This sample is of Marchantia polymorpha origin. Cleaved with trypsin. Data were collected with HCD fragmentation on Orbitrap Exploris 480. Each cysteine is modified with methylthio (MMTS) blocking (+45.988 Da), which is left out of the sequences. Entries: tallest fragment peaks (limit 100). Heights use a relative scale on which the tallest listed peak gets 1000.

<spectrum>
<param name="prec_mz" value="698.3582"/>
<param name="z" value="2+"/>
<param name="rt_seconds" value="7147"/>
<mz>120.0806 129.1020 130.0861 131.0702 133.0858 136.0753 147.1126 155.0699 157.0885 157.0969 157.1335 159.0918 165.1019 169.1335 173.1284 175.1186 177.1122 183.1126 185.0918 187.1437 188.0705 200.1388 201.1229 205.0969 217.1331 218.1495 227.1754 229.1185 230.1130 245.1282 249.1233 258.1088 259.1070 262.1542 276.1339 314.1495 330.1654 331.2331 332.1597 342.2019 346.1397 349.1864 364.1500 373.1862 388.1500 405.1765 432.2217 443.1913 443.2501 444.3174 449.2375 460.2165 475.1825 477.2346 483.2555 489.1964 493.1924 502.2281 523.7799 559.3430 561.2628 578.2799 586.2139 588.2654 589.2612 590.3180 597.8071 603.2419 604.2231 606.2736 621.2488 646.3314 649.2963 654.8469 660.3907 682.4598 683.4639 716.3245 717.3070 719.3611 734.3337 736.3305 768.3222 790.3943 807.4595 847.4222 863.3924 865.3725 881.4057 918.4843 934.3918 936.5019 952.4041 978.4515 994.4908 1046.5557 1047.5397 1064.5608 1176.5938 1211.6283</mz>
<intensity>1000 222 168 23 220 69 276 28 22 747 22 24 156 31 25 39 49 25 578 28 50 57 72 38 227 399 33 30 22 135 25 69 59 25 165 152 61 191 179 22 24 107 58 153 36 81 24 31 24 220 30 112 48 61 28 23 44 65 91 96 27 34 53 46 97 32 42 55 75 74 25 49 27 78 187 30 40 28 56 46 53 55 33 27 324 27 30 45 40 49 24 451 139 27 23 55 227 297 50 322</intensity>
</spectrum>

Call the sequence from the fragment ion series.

The neutral mass is 1394.702 Da for the 2+ precursor at m/z 698.3582.

y series (read from the C-terminus; start 19.018, water plus a proton):
y1 147.1126: +128.0948 = K
y2 218.1495: +71.0369 = A
y3 331.2331: +113.0836 = L/I
y4 444.3174: +113.0843 = L/I
y5 559.3430: +115.0256 = D
y6 660.3907: +101.0477 = T
y7 807.4595: +147.0688 = F
y8 936.5019: +129.0424 = E
y9 1064.5608: +128.0589 = Q
y10 1211.6283: +147.0675 = F
Last y ion to MH+: 184.08 = perhaps P + S (order unknown)

b series, N-terminal residue first, counted from a proton (1.007):
b2 185.0918: +184.0845 = perhaps P + S (order unknown)
b3 332.1597: +147.0679 = F
b4 460.2165: +128.0568 = Q
b5 589.2612: +129.0447 = E
b6 736.3305: +147.0693 = F
b8 952.4041: +216.0736 = perhaps D + T, or E + S (order unknown)

Partial sequence: {184.0845}FQEFTDLLAK. L is written for L/I.

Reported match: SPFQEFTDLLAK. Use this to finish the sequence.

SP weighs 184.085, for the gap of 184.0845.
Whole peptide: calculated 1394.708 Da, measured 1394.702.

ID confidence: 0.99
Labelled peaks: immonium F = 120.08 | y1-H2O+ = 129.10 | y1-NH3+ = 130.09 | y1+ = 147.11 | a2+ = 157.10 | b2+ = 185.09 | y2-H2O+ = 200.14 | y2-NH3+ = 201.12 | internal PF-CO = 217.13 | y2+ = 218.15 | internal LL = 227.18 | internal DL = 229.12 | internal QE-CO = 230.11 | internal PF = 245.13 | internal FT = 249.12 | internal QE = 258.11 | internal FQ = 276.13 | b3-H2O+ = 314.15 | internal TDL = 330.17 | y3+ = 331.23 | b3+ = 332.16 | internal DLL = 342.20 | internal FTD-H2O = 346.14 | internal FTD = 364.15 | internal PFQ = 373.19 | internal FQE = 405.18 | a4+ = 432.22 | b4-NH3+ = 443.19 | internal TDLL = 443.25 | y4+ = 444.32 | b4+ = 460.22 | internal FTDL = 477.23 | internal EFTD = 493.19 | internal PFQE = 502.23 | y9-H2O++ = 523.78 | y5+ = 559.34 | a5+ = 561.26 | b5+ = 589.26 | y10-NH3++ = 597.81 | y11-NH3++ = 646.33 | internal PFQEF = 649.30 | y11++ = 654.85 | y6+ = 660.39 | b6+ = 736.33 | y7+ = 807.46 | y8-H2O+ = 918.48 | b8-H2O+ = 934.39 | y8+ = 936.50 | b8+ = 952.40 | y9-H2O+ = 1046.56 | y9-NH3+ = 1047.54 | y9+ = 1064.56 | y10+ = 1211.63